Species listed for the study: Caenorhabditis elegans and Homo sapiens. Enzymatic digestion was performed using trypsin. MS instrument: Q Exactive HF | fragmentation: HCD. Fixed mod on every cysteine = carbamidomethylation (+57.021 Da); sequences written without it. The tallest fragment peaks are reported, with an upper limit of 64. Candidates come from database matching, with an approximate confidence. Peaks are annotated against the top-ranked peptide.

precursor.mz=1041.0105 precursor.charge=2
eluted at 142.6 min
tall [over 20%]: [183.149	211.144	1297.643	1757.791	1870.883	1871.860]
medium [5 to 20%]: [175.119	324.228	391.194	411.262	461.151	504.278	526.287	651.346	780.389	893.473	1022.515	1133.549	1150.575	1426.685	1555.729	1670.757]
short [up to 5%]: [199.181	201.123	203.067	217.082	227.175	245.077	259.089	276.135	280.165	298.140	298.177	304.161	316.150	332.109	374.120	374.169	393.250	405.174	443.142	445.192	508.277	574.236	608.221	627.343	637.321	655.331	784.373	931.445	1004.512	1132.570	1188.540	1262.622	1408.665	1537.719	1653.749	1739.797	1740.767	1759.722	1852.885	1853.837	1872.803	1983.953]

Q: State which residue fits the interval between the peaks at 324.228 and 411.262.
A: They sit 87.034 apart, and that matches serine (S) (residue mass 87.032).

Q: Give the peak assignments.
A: 175.119 -> y1+ +R, 304.161 -> y2+ +E, 391.194 -> y3+ +S, 504.278 -> y4+ +L, 651.346 -> y5+ +F, 780.389 -> y6+ +E, 893.473 -> y7+ +L, 1022.515 -> y8+ +E, 1150.575 -> y9+ +Q, 1297.643 -> y10+ +F, 1426.685 -> y11+ +E, 1555.729 -> y12+ +E, 1670.757 -> y13+ +D, 1757.791 -> y14+ +S, 1870.883 -> y15+ +L, 1983.953 -> y16+ +I, 211.144 -> b2+ +PI, 324.228 -> b3+ +L, 411.262 -> b4+ +S, 526.287 -> b5+ +D, 655.331 -> b6+ +E, 784.373 -> b7+ +E, 931.445 -> b8+ +F, 1188.540 -> b10+ +QE, 374.169 -> y3-NH3+, 1004.512 -> y8-H2O+, 1132.570 -> y9-H2O+, 1133.549 -> y9-NH3+, 1408.665 -> y11-H2O+, 1537.719 -> y12-H2O+, 1740.767 -> y14-NH3+, 1853.837 -> y15-NH3+, 393.250 -> b4-H2O+, 508.277 -> b5-H2O+, 637.321 -> b6-H2O+, 183.149 -> a2+, 199.181 -> int. IL-CO, 201.123 -> int. LS, 203.067 -> int. SD, 217.082 -> int. SE, 227.175 -> int. IL, 245.077 -> int. DE, 276.135 -> int. FQ, 298.140 -> int. LSD-H2O, 316.150 -> int. LSD, 332.109 -> int. SDE, 374.120 -> int. DEE, 405.174 -> int. EFQ, 445.192 -> int. LSDE, 461.151 -> int. SDEE

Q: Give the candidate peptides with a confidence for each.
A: PILSDEEFQELEFLSER
Probability correct: 0.99

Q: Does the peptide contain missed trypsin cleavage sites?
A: The peptide contains none.